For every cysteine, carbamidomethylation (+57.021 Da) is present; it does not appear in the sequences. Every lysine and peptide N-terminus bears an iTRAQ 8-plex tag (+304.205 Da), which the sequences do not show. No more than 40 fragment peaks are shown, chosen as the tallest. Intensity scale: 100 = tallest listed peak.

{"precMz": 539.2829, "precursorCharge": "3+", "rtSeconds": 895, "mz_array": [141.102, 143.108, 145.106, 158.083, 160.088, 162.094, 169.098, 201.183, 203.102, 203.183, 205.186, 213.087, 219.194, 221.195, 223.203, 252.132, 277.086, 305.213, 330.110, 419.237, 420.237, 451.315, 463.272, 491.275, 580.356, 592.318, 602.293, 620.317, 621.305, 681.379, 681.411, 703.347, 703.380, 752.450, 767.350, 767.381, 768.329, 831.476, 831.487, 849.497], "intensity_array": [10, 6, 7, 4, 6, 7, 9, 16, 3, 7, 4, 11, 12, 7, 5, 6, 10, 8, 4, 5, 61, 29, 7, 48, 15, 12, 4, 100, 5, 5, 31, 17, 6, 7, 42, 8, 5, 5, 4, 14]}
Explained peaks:
* 451.32 = y1
* 580.36 = y2
* 681.41 = y3
* 752.45 = y4
* 849.50 = y5
* 420.24 = b1
* 491.28 = b2
* 620.32 = b3
* 767.35 = b4
* 831.49 = y5-H2O
* 592.32 = a3
* 141.10 = int PA-CO
* 169.10 = int PA
* 277.09 = int EM[Oxidation]
* 305.21 = whole tag
ID: DAEM[Oxidation]PATEK 99%
Modifications: oxidation on M4 | Calculated mass: 1614.8384 Da | Mass error: -7.2 ppm | Matched intensity: 70% | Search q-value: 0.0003 | From protein: Calponin-homology (CH) domain-containing protein (FLNA, A0ABI7VSR4) | Species: Felis catus | Precursor neutral mass: 1614.827 Da | Order not shown by the fragments: none

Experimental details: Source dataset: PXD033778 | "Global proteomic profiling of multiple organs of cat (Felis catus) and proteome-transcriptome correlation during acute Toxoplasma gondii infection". The sample originates from Felis catus. Experimental condition: time: 7 days post-infection. For digestion, trypsin was used. The instrument was TripleTOF 5600.